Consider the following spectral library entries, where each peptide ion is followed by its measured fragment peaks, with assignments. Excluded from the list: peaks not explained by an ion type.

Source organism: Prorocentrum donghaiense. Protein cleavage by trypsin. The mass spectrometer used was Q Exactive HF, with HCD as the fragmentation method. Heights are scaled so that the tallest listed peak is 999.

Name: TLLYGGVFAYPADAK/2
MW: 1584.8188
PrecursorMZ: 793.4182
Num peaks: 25
120.081 190 F immonium
129.102 187 y1-H2O
130.086 62 y1-NH3
136.076 311 Y immonium
147.113 135 y1
169.097 67 internal-PA
187.144 785 a2
215.139 999 b2
218.150 129 y2
221.092 79 internal-YG
249.159 165 internal-LY-CO
277.154 67 internal-LY
278.112 70 internal-YGG
284.123 113 internal-PAD
328.223 217 b3
333.178 64 y3
355.158 95 internal-PADA
483.253 57 y5-H2O
501.266 710 y5
664.326 166 y6
735.362 108 y7
882.437 168 y8
1038.515 61 y10
1095.547 168 y11
1258.600 99 y12
ID confidence: 0.99

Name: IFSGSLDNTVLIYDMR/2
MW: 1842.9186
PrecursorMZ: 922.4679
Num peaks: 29
120.081 594 F immonium
145.061 25 internal-SG
175.119 144 y1
201.122 28 internal-SL
214.082 38 internal-SGS-H2O
232.093 87 internal-SGS
233.164 642 a2
235.108 80 internal-FS
261.159 267 b2
289.133 28 y2-NH3
306.159 999 y2
345.177 31 internal-SGSL
348.190 29 b3
421.185 119 y3
474.232 58 b5-H2O
492.245 26 b5
584.249 361 y4
697.335 212 y5
810.418 353 y6
909.481 201 y7
1010.531 130 y8
1107.555 35 y9-NH3
1124.579 183 y9
1222.588 36 y10-NH3
1239.603 281 y10
1352.688 139 y11
1439.722 73 y12
1496.738 79 y13
1583.779 191 y14
ID confidence: 0.99

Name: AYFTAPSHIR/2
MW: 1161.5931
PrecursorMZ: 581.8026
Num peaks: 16
110.071 958 H immonium
120.081 853 F immonium
136.075 977 Y immonium
158.092 83 y1-NH3
169.097 75 internal-AP
175.119 494 y1
207.112 905 a2
221.128 123 internal-FT-CO
231.112 235 internal-FT-H2O
235.107 592 b2
249.123 106 internal-FT
465.212 79 b4-H2O
609.346 999 y5
680.382 413 y6
781.429 584 y7
928.500 394 y8
ID confidence: 0.99

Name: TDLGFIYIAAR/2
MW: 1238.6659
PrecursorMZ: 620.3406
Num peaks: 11
120.081 999 F immonium
136.076 911 Y immonium
175.119 767 y1
189.086 191 a2
217.081 496 b2
246.156 276 y2
593.339 555 y5
706.424 387 y6
853.494 207 y7
910.512 601 y8
1023.595 223 y9
ID confidence: 0.99

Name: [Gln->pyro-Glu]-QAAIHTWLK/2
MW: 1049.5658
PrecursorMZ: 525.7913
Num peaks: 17
110.071 999 H immonium
129.102 436 y1-H2O
130.086 629 y1-NH3
147.113 669 y1
239.114 89 internal-HT
254.112 68 b3
260.196 105 y2
288.135 83 internal-TW
446.274 117 y3
476.259 81 a5
504.253 122 b5
547.322 238 y4
587.291 98 b6-H2O
605.302 247 b6
684.378 232 y5
763.388 57 a7
791.380 191 b7
ID confidence: 0.99